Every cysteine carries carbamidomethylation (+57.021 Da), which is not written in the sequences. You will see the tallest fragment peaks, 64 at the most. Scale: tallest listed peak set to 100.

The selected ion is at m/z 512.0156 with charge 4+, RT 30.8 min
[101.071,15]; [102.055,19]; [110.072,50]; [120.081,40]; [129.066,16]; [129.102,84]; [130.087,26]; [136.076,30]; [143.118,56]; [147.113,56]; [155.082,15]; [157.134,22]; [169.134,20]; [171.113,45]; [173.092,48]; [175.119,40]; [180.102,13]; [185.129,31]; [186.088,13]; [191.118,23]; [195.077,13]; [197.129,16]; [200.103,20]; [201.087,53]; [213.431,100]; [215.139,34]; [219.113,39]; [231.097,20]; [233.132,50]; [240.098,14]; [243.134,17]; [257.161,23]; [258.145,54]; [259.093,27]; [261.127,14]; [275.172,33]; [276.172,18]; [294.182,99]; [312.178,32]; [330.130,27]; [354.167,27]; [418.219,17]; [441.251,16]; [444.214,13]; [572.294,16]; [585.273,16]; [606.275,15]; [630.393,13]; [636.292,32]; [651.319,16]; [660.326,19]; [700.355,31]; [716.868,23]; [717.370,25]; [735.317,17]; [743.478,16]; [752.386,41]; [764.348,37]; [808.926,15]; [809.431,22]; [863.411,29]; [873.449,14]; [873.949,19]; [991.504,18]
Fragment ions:
y1-H2O+: 129.102
y1+: 147.113
a2+: 143.118
y2-NH3+: 258.145
b2+: 171.113
y13++: 752.386
y2+: 275.172
y7+: 863.411
int. AEE: 330.130
y1-NH3+: 130.087
y12++ isotope: 717.370
y2-H2O+: 257.161
y12++: 716.868
y14++ isotope: 809.431
imm. E: 102.055
y11++: 660.326
y15++ isotope: 873.949
y8+: 991.504
y6+: 735.317
y11-H2O++: 651.319
y5+: 606.275
y14++: 808.926
imm. Q: 101.071
y15++: 873.449
Hits:
  VAEELALEQAKKESEDQK (confidence 0.99)
Elemental formula: C86H145N23O34; Calculated monoisotopic mass: 2044.0324 Da; Explained intensity: 38%; Protein match: MICOS complex subunit MIC19 (CHCHD3, Q9NX63); Species: Homo sapiens; Neutral mass: 2044.033 Da; Residues the ladder does not order: V1-A2, E8-A10, S14-D16

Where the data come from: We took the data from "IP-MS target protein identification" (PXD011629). Digestion: trypsin. Peptide fragmentation: HCD.